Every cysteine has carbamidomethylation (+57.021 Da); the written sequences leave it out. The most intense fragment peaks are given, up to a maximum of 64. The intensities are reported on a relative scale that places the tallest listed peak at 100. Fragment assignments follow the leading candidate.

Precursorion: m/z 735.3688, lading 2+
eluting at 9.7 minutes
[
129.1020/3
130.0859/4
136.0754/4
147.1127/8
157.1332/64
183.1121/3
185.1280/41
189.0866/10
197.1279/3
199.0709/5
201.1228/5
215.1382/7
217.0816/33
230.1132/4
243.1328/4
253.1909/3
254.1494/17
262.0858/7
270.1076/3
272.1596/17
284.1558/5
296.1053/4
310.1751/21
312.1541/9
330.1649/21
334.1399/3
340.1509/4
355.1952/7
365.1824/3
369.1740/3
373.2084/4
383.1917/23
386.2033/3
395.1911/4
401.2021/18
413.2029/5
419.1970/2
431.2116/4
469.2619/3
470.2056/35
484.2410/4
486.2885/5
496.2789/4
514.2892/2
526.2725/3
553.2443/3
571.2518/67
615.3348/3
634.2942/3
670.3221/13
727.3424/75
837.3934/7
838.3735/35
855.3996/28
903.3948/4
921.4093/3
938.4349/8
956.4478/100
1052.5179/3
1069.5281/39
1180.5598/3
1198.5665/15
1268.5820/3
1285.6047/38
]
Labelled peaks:
147.1127 → y1 +K
310.1751 → y2 +Y
470.2056 → y3 +C
571.2518 → y4 +T
670.3221 → y5 +V
727.3424 → y6 +G
855.3996 → y7 +Q
956.4478 → y8 +T
1069.5281 → y9 +L
1198.5665 → y10 +E
1285.6047 → y11 +S
185.1280 → b2 +AL
272.1596 → b3 +S
401.2021 → b4 +E
514.2892 → b5 +L
615.3348 → b6 +T
129.1020 → y1-H2O
130.0859 → y1-NH3
553.2443 → y4-H2O
837.3934 → y7-H2O
838.3735 → y7-NH3
419.1970 → y7-H2O 2+
938.4349 → y8-H2O
1180.5598 → y10-H2O
1268.5820 → y11-NH3
254.1494 → b3-H2O
383.1917 → b4-H2O
496.2789 → b5-H2O
157.1332 → a2
373.2084 → a4
486.2885 → a5
183.1121 → internal LS-H2O
189.0866 → internal SE-CO
197.1279 → internal LT-H2O
199.0709 → internal SE-H2O
201.1228 → internal LS
215.1382 → internal LT
217.0816 → internal SE
230.1132 → internal TQ
243.1328 → internal EL
262.0858 → internal TC
312.1541 → internal LSE-H2O
330.1649 → internal LSE
386.2033 → internal TQGV
431.2116 → internal SELT
136.0754 → immonium Y
Candidates:
1. ALSELTQGVTCYK | 0.99
PTMs: only the fixed ones; Elemental formula: C63H104N16O22S; Share of listed intensity explained: 93%; Bonds covered: 11 of 12; Precursor neutral mass: 1468.723 Da

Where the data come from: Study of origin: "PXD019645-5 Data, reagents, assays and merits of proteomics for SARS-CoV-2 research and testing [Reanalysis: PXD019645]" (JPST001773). The digestion used trypsin. For these measurements the instrument was Orbitrap Fusion Lumos.